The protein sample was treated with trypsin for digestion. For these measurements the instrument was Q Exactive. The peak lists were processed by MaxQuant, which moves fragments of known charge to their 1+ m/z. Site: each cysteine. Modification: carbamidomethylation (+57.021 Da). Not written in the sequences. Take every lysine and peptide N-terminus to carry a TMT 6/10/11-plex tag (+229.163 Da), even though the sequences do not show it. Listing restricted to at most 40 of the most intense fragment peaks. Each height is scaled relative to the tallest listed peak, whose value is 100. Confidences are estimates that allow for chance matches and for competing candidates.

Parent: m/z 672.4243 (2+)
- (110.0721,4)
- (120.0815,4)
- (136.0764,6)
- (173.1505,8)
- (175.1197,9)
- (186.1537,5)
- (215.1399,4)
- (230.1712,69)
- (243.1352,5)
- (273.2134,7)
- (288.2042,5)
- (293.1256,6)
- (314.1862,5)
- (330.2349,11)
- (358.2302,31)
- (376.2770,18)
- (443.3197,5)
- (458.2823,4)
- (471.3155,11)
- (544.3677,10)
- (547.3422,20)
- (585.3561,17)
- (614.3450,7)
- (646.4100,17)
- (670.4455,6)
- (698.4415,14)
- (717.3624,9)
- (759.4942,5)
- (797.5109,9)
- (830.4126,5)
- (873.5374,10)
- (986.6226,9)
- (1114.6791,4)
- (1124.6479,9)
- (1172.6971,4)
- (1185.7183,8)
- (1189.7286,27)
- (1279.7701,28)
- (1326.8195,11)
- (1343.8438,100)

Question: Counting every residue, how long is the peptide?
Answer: Peptide length = 8 residues.

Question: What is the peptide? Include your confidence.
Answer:
1. QINIVGNK - 99%

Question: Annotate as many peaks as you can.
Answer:
1343.8438: precursor
230.1712: intact tag
358.2302: b1
547.3422: y3
376.2770: y1
585.3561: b3
646.4100: y4
698.4415: b4
330.2349: a1
471.3155: b2
873.5374: y6
986.6226: y7
797.5109: b5
670.4455: a4
759.4942: y5
443.3197: a2

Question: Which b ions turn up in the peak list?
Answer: b1, b2, b3, b4 and b5.

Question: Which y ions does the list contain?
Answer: y1, y3, y4, y5, y6 and y7.